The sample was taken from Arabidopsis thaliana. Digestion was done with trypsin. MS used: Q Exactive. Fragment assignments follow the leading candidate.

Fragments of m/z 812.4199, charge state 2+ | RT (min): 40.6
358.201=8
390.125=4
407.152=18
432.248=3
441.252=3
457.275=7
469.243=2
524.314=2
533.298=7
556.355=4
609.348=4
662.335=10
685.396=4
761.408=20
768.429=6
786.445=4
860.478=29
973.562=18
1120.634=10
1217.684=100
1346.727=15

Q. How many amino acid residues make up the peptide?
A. It contains 14 residues.

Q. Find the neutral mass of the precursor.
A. Result 1622.825 Da; calc: (m/z − 1.00728) × 2.

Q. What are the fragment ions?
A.
432.248 → y(4)
533.298 → y(5) +T
662.335 → y(6) +E
761.408 → y(7) +V
860.478 → y(8) +V
973.562 → y(9) +I
1120.634 → y(10) +F
1217.684 → y(11) +P
609.348 → y(11)^2
1346.727 → y(12) +E
556.355 → int. PFIVV
685.396 → int. PFIVVE

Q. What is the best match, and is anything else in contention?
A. NYEPFIVVETIGDK
Confidence: 0.99

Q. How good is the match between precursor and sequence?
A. The deviation from the calculated m/z of 812.4169 is +3.7 ppm.

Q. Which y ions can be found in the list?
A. y4, y5, y6, y7, y8, y9, y10, y11 and y12.

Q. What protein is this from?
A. SOUL heme-binding family protein (HBP5, F4K452), residues 223 to 236; it is shared, with other genes numbering 2.

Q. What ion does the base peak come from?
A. The peak at m/z 1217.684 is y(11): the last 11 residues (PFIVVETIGDK), charge 1+.